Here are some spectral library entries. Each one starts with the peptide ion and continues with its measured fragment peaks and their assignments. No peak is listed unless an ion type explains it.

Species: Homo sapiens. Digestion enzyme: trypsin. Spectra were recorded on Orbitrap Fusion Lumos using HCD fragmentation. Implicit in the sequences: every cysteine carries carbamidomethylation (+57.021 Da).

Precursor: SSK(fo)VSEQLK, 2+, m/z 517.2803
(101.071;5) imm Q
(102.055;6) imm E
(129.102;25) y_1-H2O
(130.086;6) y_1-NH3
(147.076;23) a_2
(147.113;15) y_1
(157.061;6) b_2-H2O
(175.071;15) b_2
(187.107;2) int VS
(214.156;3) int QL-CO
(216.135;2) int SK(fo)-CO
(217.082;4) int SE
(226.119;5) int SK(fo)-H2O
(228.171;18) int K(fo)V-CO
(242.150;3) int QL
(242.187;3) y_2-H2O
(244.130;15) int SK(fo)
(256.166;6) int K(fo)V
(258.109;5) int EQ
(260.197;17) y_2
(313.152;43) b_3-H2O
(316.153;2) int VSE
(327.131;2) int SEQ-H2O
(331.162;22) b_3
(343.198;5) y_6-H2O(2+)
(345.141;20) int SEQ
(370.246;6) y_3-H2O
(371.230;10) y_3-NH3
(388.257;11) y_3
(412.221;2) b_4-H2O
(444.210;8) int VSEQ
(458.226;8) int SEQL
(472.240;2) int K(fo)VSE
(499.285;4) y_4-H2O
(508.277;2) precursor-H2O(2+)
(586.323;2) y_5-H2O
(587.306;3) y_5-NH3
(604.332;100) y_5
(685.390;4) y_6-H2O
(703.401;84) y_6
(756.357;3) b_7-H2O
(859.490;35) y_7
(928.513;2) y_8-H2O
(946.526;5) y_8
Assignment confidence: 90%

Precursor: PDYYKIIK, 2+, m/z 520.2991
(129.102;89) y_1-H2O
(130.086;40) y_1-NH3
(136.076;80) imm Y
(147.113;64) y_1
(185.092;64) a_2
(199.181;7) int II-CO
(213.087;100) b_2
(227.176;3) int II
(242.187;9) y_2-H2O
(251.103;11) int DY-CO
(260.198;35) y_2
(279.099;18) int DY
(292.167;42) int YK
(299.140;10) int YY-CO
(327.136;6) int YY
(348.157;4) a_3
(355.272;8) y_3-H2O
(373.282;23) y_3
(376.152;52) b_3
(381.697;8) b_6-H2O(2+)
(390.702;7) b_6(2+)
(405.251;12) int YKI
(442.162;22) int DYY
(455.231;14) int YYK
(471.768;4) y_7(2+)
(501.378;22) y_4
(511.220;23) a_4
(511.294;5) precursor-H2O(2+)
(518.337;7) int YKII
(539.216;23) b_4
(568.315;41) int YYKI
(570.257;10) int DYYK
(664.442;29) y_5
(667.313;26) b_5
(752.400;6) a_6
(762.384;22) b_6-H2O
(780.396;30) b_6
(827.506;44) y_6
(893.482;10) b_7
(925.513;5) y_7-NH3
(942.532;74) y_7
Assignment confidence: 90%

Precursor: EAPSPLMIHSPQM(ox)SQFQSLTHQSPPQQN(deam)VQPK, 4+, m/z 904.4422
(157.097;66) int PS-CO
(167.082;8) int PS-H2O
(173.092;40) a_2
(183.077;13) b_2-H2O
(183.149;20) int PL-CO
(185.092;53) int PS
(201.087;14) b_2
(211.145;25) int PL
(225.099;10) int HS
(226.119;10) int PQ
(226.156;14) y_2-H2O
(244.166;83) y_2
(251.151;9) int IH
(298.175;6) int SPL
(338.183;8) int IHS
(342.185;26) int PLM
(354.215;10) y_3-H2O
(355.200;17) y_3-NH3
(367.166;9) b_4-H2O
(372.226;11) y_3
(382.191;8) int MIH
(395.230;13) int PSPL
(429.216;8) int SPLM
(455.269;11) int PLMI
(469.222;8) int MIHS
(471.294;16) y_4
(518.778;23) y_9(2+)
(526.267;15) int PSPLM
(577.298;8) b_6-H2O
(586.323;10) y_5
(592.329;16) int PLMIH
(639.352;9) int PSPLMI
(665.329;7) int PPQQN(deam)V
(679.359;23) int PLMIHS
(694.853;11) y_12(2+)
(695.353;13) y_12(2+)+i
(714.383;7) y_6
(845.430;13) y_15(2+)
(880.422;9) y_23(3+)
(939.491;22) y_8
(974.480;7) y_17-NH3(2+)
(982.998;13) y_17(2+)
(1019.513;7) y_9-NH3
(1036.548;100) y_9
(1045.509;10) b_10-H2O
(1077.535;10) y_28(3+)
(1077.869;24) y_28(3+)+i
(1090.538;11) y_19(2+)
(1106.556;11) y_29(3+)
(1123.575;58) y_10
(1155.536;6) y_20-NH3(2+)
(1234.612;14) y_11-NH3
(1244.616;9) y_22-CH4SO(2+)
(1245.118;16) y_22-CH4SO(2+)+i
(1251.634;16) y_11
(1276.616;9) y_22(2+)
(1288.131;6) y_23-CH4SO(2+)
(1320.136;9) y_23(2+)
(1388.677;22) y_12
(1489.742;8) y_13
Assignment confidence: 90%

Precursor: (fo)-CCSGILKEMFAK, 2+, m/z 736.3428
(129.102;67) y_1-H2O
(130.086;30) y_1-NH3
(133.043;23) imm C(cam)
(147.113;57) y_1
(161.038;4) a_1
(189.033;23) b_1
(200.140;10) y_2-H2O
(201.124;5) y_2-NH3
(218.150;62) y_2
(242.187;15) int LK
(258.145;10) int KE
(261.089;6) int EM
(279.118;6) int MF
(305.094;6) int CSG
(321.068;6) a_2
(349.064;38) b_2
(350.154;5) int MFA
(365.219;36) y_3
(371.229;13) int LKE
(408.158;9) int EMF
(418.085;16) b_3-H2O
(433.741;8) y_7(2+)
(436.097;6) b_3
(475.107;100) b_4-H2O
(493.118;53) b_4
(496.260;31) y_4
(518.802;8) y_9(2+)
(536.255;13) int KEMF
(562.313;13) y_10(2+)
(578.207;8) a_5
(606.203;38) b_5
(607.293;24) y_5-H2O
(625.303;39) y_5
(719.287;11) b_6
(727.829;6) precursor-NH3(2+)
(753.398;57) y_6
(848.471;5) y_7-H2O
(866.481;80) y_7
(976.426;38) b_8
(979.564;19) y_8
(1036.586;46) y_9
(1107.461;25) b_9
(1123.616;40) y_10
Assignment confidence: 90%